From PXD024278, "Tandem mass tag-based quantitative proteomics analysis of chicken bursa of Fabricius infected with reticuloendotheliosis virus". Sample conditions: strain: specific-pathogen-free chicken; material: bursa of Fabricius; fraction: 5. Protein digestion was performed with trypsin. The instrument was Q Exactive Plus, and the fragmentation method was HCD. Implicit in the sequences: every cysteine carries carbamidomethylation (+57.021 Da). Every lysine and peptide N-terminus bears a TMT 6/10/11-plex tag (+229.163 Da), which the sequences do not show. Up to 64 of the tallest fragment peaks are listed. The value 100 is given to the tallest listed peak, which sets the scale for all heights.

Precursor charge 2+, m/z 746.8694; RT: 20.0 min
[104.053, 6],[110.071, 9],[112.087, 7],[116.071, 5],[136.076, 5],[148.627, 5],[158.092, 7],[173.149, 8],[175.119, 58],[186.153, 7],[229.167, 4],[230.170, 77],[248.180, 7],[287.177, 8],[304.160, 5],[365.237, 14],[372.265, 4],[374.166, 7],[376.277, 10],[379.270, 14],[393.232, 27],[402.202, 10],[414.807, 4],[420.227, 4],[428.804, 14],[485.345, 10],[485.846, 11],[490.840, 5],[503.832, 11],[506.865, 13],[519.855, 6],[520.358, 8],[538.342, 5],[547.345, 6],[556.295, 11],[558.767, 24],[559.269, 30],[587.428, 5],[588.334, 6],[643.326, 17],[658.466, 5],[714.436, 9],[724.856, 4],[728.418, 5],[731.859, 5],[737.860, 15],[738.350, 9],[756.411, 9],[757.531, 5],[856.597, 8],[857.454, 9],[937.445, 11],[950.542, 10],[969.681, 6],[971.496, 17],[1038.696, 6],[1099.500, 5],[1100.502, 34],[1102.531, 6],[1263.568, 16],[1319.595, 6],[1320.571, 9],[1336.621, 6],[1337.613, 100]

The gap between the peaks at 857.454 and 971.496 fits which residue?
Peak-to-peak difference 114.042; matches asparagine (N), residue mass 114.043.

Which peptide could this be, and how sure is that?
YYSLTNMSER, probability 99%

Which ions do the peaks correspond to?
M immonium: 104.053
R-NH3 immonium: 112.087
Y immonium: 136.076
y1-NH3: 158.092
y1: 175.119
cleaved tag: 230.170
y2: 304.160
a1: 365.237
y3-NH3: 374.166
b1: 393.232
b2: 556.295
b3: 643.326
a4: 728.418
p-H2O²⁺: 737.860
p-NH3²⁺: 738.350
b4: 756.411
b5: 857.454
y8: 937.445
b6: 971.496
y9: 1100.502
b7: 1102.531

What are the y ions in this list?
y1, y2, y8 and y9.

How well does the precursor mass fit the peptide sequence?
Computed m/z 746.8688, giving +0.8 ppm error.

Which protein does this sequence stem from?
Creatine kinase S-type, mitochondrial (CKMT2, P11009), residues 207 to 216.

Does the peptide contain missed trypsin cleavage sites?
No, none.